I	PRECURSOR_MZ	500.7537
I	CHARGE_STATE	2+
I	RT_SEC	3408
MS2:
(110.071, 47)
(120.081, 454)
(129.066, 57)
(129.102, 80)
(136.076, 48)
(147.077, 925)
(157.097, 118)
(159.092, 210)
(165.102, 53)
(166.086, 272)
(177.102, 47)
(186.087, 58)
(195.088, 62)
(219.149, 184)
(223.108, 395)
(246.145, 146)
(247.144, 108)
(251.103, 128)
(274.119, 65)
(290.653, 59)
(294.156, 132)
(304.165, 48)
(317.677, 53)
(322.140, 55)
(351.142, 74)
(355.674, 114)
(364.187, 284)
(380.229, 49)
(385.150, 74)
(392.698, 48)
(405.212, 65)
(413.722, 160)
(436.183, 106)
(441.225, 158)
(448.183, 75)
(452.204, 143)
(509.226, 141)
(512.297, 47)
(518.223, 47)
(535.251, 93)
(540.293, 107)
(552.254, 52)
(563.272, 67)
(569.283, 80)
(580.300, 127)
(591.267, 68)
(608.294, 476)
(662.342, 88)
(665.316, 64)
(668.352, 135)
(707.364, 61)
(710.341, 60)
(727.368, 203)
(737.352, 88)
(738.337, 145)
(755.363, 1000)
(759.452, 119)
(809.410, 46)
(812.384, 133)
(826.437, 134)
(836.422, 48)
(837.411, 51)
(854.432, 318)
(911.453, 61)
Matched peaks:
m/z 147.077: y2
m/z 246.145: y3
m/z 452.204: b3
m/z 509.226: b4
m/z 608.294: b5
m/z 755.363: b6
m/z 854.432: b7
m/z 911.453: b8
m/z 129.066: y2-H2O
m/z 591.267: b5-NH3
m/z 737.352: b6-H2O
m/z 738.337: b6-NH3
m/z 836.422: b7-H2O
m/z 837.411: b7-NH3
m/z 580.300: a5
m/z 727.368: a6
m/z 826.437: a7
m/z 129.102: internal GV-CO
m/z 157.097: internal GV
m/z 195.088: internal HG
m/z 219.149: internal VF-CO
m/z 247.144: internal VF
m/z 294.156: internal HGV
m/z 304.165: internal GVF
m/z 441.225: internal HGVF
m/z 110.071: H immonium
m/z 120.081: F immonium
m/z 159.092: W immonium
Possible identities:
1. WQHGVFVGA (99%)
Modified residues: none
Molecular formula: C48H65N13O11
Error: +0.2 ppm
Share of listed intensity explained: 62%
Backbone bonds with an ion: 6 of 8
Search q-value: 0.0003
Stretches of unproven order: W1-H3

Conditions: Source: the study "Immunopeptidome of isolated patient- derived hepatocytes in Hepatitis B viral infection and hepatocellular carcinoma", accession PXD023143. The sample was prepared from Homo sapiens. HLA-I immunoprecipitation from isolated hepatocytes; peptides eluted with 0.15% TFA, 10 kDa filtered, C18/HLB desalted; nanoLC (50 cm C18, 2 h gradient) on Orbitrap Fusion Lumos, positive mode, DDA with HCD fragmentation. Experimental condition: extract: HLA-I bound peptides (immunoprecipitation). Protease treatment was omitted before the peptides were measured. Fragmentation by HCD; spectra measured on Orbitrap Fusion Lumos.